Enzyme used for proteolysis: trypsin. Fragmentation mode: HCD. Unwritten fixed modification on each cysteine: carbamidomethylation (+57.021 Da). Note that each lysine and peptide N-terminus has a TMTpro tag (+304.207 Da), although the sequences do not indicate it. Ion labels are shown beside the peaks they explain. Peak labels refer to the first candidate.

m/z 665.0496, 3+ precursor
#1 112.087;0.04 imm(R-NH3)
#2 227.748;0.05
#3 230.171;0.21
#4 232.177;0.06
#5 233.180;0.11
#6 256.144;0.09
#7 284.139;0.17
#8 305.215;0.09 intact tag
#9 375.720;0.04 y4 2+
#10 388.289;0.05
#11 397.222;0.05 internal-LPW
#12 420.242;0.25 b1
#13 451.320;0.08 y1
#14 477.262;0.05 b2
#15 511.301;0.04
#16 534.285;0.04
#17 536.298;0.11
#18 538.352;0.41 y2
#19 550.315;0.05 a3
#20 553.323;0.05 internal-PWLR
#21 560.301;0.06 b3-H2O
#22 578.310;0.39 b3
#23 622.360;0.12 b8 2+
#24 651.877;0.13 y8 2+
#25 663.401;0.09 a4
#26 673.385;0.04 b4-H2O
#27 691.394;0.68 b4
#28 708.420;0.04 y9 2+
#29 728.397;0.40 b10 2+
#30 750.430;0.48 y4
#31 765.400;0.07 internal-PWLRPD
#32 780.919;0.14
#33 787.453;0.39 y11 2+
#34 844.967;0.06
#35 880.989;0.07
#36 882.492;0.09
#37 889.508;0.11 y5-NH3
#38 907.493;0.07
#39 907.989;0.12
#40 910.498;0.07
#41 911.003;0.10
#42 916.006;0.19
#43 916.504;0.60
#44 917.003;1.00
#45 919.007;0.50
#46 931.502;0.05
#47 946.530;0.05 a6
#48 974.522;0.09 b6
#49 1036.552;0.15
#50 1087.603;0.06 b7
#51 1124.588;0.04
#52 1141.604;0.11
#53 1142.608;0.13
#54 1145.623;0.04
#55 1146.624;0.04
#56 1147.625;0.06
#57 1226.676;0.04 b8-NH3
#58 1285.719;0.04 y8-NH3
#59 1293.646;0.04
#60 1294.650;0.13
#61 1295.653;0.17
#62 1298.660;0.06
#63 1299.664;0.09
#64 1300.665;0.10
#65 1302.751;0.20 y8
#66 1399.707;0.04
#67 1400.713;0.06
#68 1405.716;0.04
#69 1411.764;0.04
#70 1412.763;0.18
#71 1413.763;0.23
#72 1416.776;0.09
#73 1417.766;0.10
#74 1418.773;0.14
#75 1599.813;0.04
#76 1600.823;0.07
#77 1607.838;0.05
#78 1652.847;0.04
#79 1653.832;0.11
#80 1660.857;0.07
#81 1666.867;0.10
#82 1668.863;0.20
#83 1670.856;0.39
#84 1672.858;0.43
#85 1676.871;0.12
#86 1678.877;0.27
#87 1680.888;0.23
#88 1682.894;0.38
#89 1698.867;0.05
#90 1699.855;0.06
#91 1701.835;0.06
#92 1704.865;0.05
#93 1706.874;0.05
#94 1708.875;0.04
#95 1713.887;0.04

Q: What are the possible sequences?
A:
* N[Deamidated]GTLPWLRPDSK, probability 99%

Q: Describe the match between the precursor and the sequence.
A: Calculated m/z: 665.0503; error: -1.0 ppm.

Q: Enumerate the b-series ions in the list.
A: b1, b2, b3, b4, b6, b7, b8 and b10.

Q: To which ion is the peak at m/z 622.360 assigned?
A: The ion b8 2+ gives the peak at m/z 622.360; it corresponds to the first 8 residues (NGTLPWLR), charge 2+.

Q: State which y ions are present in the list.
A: y1, y2, y4, y8, y9 and y11.